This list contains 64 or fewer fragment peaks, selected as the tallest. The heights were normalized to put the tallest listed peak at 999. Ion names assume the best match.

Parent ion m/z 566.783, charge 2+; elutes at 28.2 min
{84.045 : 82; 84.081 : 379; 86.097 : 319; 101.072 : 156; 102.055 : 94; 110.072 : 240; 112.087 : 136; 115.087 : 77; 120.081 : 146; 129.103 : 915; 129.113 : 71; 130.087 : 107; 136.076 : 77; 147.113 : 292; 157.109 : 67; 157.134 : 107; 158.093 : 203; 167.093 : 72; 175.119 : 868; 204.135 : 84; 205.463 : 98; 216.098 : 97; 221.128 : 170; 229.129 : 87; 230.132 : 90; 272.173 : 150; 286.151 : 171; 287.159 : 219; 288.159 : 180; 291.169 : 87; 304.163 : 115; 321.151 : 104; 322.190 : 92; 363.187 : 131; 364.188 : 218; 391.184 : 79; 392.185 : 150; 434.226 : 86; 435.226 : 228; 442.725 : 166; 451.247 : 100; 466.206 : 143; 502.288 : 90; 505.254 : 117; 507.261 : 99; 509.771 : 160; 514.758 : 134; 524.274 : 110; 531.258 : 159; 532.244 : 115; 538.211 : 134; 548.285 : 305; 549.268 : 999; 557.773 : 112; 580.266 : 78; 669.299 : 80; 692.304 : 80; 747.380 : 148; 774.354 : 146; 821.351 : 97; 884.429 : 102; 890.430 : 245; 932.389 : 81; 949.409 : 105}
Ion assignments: y1+ +K = 147.113, y2+ +G = 204.135, y3+ +S = 291.169, y6+ +H(cam)VY = 747.380, y7+ +H = 884.429, y7++ = 442.725, b4+ = 580.266, y1-H2O+ = 129.103, y1-NH3+ = 130.087, y8-H2O++ = 507.261, a2+ = 221.128, parent-H2O++ = 557.773, K-NH3 immonium = 84.081, H immonium = 110.072, F immonium = 120.081, Y immonium = 136.076
Top hit: TFHH(cam)VYSGK (confidence 75%)
Observed mass: 1131.551 Da

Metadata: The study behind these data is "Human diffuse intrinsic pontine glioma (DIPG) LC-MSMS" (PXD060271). This sample is of Homo sapiens origin. The sample: material: cells; extract: anti-Flag immunoprecipitation. The proteins underwent trypsin digestion. These are HCD spectra acquired on Q Exactive HF.